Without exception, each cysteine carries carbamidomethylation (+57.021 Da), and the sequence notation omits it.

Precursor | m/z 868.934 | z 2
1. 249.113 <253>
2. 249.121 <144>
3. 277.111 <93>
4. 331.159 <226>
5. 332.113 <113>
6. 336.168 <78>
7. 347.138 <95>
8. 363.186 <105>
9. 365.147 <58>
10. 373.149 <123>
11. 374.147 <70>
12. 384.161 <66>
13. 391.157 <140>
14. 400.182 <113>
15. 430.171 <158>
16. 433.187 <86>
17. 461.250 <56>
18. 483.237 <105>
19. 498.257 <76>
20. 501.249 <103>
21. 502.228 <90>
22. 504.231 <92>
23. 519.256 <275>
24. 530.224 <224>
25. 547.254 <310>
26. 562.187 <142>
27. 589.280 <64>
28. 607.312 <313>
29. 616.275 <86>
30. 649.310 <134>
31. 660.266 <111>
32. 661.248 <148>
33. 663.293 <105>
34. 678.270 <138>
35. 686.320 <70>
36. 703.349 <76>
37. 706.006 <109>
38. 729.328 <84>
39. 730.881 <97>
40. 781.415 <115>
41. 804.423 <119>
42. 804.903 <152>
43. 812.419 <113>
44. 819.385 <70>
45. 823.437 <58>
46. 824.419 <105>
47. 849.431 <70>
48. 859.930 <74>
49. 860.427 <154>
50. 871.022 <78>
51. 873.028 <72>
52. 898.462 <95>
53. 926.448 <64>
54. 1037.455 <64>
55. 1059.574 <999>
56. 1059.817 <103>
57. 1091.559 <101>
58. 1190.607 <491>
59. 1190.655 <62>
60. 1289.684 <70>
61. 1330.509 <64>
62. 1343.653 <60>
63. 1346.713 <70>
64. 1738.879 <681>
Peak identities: 363.186 is y3 +DTK | 607.312 is y5 +MI | 849.431 is y7 +EI | 1059.574 is y9 +PL | 1190.607 is y10 +M | 1289.684 is y11 +V | 1346.713 is y12 +G | 730.881 is y13^2+ +N | 804.423 is y14^2+ +F | 391.157 is b3 +EFN | 547.254 is b5 +GV | 373.149 is b3-18 | 430.171 is b4-18 | 530.224 is b5-17 | 249.121 is a2 | 519.256 is a5 | 859.930 is prec-18^2+ | 860.427 is prec-17^2+
Possible peptides:
#1 EFNGVMPLEIMIDTK 99%
Mods: none; Formula: C77H125N17O24S2; Calculated monoisotopic mass: 1735.8525 Da; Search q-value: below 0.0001; Order not fixed by the main ion series: P7-L8, E9-I10, M11-I12, D13-K15

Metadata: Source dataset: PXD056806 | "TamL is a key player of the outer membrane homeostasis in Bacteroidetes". Species: Flavobacterium johnsoniae. The study asks what the TamA-like lipoprotein TamL does in the Bacteroidota Flavobacterium johnsoniae, using an IPTG-controlled TamL depletion strain. Cells were grown with IPTG (TamL expressed) or without it (TamL depleted), and outer membrane fractions and outer membrane vesicles were compared by label-free proteomics, with lipidomics and pull-downs as further analyses. The sample: medium: CYE medium. The digesting enzyme was trypsin. Instrument: timsTOF Pro.